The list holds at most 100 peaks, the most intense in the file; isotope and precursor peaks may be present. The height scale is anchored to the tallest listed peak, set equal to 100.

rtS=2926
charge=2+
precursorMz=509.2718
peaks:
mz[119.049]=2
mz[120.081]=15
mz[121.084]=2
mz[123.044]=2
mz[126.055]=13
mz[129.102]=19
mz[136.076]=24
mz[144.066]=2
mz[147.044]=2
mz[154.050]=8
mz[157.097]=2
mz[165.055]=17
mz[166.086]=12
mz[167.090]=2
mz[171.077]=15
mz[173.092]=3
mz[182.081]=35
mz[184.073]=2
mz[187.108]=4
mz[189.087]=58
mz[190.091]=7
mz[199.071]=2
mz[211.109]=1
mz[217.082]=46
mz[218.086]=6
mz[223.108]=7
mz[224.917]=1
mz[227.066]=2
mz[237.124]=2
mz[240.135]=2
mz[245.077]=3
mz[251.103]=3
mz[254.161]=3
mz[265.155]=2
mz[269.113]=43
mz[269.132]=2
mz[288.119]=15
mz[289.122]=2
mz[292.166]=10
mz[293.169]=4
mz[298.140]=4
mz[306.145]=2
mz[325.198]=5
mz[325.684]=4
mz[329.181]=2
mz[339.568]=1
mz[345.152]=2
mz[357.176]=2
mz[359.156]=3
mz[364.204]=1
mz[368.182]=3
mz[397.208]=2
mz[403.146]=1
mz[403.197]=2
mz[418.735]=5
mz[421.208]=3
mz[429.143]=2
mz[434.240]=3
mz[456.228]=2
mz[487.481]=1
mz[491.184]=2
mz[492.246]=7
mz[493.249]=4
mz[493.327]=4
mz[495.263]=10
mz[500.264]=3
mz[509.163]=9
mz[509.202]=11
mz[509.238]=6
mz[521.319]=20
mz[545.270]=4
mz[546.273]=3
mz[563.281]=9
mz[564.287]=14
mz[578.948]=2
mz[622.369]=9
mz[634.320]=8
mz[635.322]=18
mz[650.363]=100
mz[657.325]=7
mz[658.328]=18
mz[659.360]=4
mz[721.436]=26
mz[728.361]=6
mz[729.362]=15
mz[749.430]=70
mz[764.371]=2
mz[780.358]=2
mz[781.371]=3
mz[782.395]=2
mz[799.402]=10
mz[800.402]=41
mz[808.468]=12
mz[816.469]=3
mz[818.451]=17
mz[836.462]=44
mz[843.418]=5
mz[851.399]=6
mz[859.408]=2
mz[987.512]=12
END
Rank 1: RPAPVEVSY
Est. probability: 99%
Competing matches: none in contention
Mods: none
Calculated mass: 1016.5291 Da
Explained intensity: 44%
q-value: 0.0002
Protein: Protein tyrosine phosphatase type IVA 3 (PTP4A3, O75365)
Location: 6-14
Observed mass: 1016.529 Da
Fragment assignments:
mz,ion
650.363,b6
749.430,b7
836.462,b8
269.113,y2
182.081,y1
721.436,a7
136.076,immonium Y
521.319,b5
818.451,b8-H2O
808.468,a8
622.369,a6
843.418,y8-H2O
325.198,b3
418.735,b8^2+
493.327,a5
187.108,internal VS
325.684,b6^2+
254.161,b2
251.103,y2-H2O
500.264,parent-H2O^2+
368.182,y3
397.208,internal APVE
Probably mixed in: SEAAYKEAF (2+), giving y1 166.086, b2 217.082, y2 237.124, b3 288.119, b4 359.156, y5 657.325, y6 728.361, y7 799.402

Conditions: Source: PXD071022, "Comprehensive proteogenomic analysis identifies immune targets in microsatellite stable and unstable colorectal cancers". Organism(s): Homo sapiens. Experimental condition: material: primary tumor tissue (sigmoid colon); clinical group: colon adenocarcinoma; extract: HLA class I peptides (W6/32 immunoprecipitation). Was there a digestion step? No, the peptides were measured without protease treatment. Instrument = Orbitrap Ascend.